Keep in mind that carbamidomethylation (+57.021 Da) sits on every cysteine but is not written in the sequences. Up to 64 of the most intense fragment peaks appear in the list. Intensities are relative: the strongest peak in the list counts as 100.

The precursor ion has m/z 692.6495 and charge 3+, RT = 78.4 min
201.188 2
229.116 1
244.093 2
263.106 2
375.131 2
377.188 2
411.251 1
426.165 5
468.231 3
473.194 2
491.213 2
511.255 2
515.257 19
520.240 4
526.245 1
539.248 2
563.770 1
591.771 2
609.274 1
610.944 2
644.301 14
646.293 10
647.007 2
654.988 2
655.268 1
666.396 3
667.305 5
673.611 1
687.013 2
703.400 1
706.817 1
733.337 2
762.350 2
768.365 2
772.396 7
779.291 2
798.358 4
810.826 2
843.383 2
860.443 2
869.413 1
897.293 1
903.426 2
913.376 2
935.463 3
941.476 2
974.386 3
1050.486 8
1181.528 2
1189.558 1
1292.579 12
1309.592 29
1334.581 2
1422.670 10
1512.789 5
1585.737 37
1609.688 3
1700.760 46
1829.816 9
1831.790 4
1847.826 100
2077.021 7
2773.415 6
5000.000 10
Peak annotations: y(4) = 515.26 | y(5) = 644.30 | y(6) = 772.40 | y(7) = 935.46 | y(7)²⁺ = 468.23 | y(8) = 1050.49 | y(9) = 1181.53 | y(10) = 1309.59 | y(11) = 1422.67 | y(12) = 1585.74 | y(13) = 1700.76 | y(14) = 1847.83 | b(2) = 229.12 | b(4) = 491.21 | y(10)-H2O²⁺ = 646.29 | y(14)-H2O = 1829.82 | int. NE = 244.09 | int. QMD = 375.13 | int. FDY = 426.17 | int. DYLQ = 520.24 | int. IFDY = 539.25
Top candidate: DIFDYLQMDYKEPNER, probability 0.99
Modifications: none
Monoisotopic mass: 2074.9306 Da
Mass error: -1.9 ppm
Backbone bonds with an ion: 11 of 15
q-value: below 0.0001

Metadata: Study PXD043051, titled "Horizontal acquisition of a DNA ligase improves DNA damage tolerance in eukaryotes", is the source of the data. Sample organism: Adineta vaga. The digestion used trypsin. Data were collected on timsTOF Pro.